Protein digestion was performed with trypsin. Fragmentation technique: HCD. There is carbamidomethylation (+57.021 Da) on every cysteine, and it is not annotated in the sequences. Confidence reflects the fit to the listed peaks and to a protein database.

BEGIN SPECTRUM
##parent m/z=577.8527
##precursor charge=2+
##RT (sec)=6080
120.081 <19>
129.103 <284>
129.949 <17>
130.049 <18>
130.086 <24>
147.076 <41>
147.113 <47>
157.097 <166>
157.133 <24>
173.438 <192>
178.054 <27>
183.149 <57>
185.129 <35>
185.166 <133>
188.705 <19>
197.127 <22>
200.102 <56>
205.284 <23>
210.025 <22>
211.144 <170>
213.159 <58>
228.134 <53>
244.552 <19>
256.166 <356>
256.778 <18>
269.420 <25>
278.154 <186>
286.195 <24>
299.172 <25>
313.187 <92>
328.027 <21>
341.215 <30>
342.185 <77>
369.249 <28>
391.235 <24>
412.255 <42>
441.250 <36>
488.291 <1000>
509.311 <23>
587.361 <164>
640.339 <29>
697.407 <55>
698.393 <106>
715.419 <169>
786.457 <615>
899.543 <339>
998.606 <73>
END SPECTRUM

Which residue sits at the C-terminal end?
Lysine, symbol K.

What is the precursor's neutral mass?
The expression (m/z − 1.00728) × 2 evaluates to 1153.691 Da.

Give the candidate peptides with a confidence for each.
GVVLAQVPIMK (confidence 99%)

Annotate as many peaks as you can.
488.291 y4 | 786.457 y7 | 256.166 b3 | 899.543 y8 | 129.103 a2 | 278.154 y2 | 211.144 internal PI | 715.419 y6 | 157.097 b2 | 587.361 y5 | 185.166 internal VL-28 | 698.393 y6-17 | 313.187 internal LAQ | 342.185 internal PIM | 998.606 y9 | 213.159 internal VL | 183.149 internal PI-28 | 200.102 internal AQ | 228.134 internal QV | 147.113 y1 | 412.255 internal VLAQ | 441.250 internal VPIM | 185.129 internal LA | 369.249 b4 | 299.172 internal AQV | 130.086 y1-17 | 157.133 internal LA-28 | 391.235 y3 | 197.127 internal VP

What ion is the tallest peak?
That's y4 at m/z 488.291, in other words the last 4 residues (PIMK), charge 1+.

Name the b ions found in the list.
b2, b3 and b4.

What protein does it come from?
Y-linked testis-specific protein 1 (Ssty1, P13675), residues 120 to 130 (shared; other genes: 10).

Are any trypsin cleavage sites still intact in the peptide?
None.